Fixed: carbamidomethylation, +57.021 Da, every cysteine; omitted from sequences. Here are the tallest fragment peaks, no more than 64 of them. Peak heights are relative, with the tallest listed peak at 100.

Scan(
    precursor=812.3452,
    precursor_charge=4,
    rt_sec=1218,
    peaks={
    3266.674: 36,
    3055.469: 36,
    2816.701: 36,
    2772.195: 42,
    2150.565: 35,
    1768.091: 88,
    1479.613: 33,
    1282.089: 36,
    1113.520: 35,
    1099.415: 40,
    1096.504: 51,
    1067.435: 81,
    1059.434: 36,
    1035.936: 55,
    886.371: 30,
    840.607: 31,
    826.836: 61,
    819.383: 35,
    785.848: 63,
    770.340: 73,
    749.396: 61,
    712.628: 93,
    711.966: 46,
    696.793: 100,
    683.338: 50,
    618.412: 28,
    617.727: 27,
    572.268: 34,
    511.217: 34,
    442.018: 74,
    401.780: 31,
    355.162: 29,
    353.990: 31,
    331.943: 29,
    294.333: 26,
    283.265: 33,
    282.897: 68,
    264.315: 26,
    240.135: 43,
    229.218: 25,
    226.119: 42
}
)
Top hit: KQPEAEQQSSPQEQSM[Oxidation]ETSSGADGGHDQEK [low]
Measured neutral mass: 3245.352 Da
Fragment ions:
* 240.135 = b2-17
* 355.162 = int(QPE)
* 683.338 = b6
* 711.966 = y20^3+
* 770.340 = y7
* 1067.435 = y20^2+
* 1096.504 = b10-17
* 1113.520 = b10

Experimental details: The sample under study is from Sparus aurata. The sample: material: skin mucus; treatment: hypoxia. Digested with trypsin. Spectra were acquired on Q Exactive.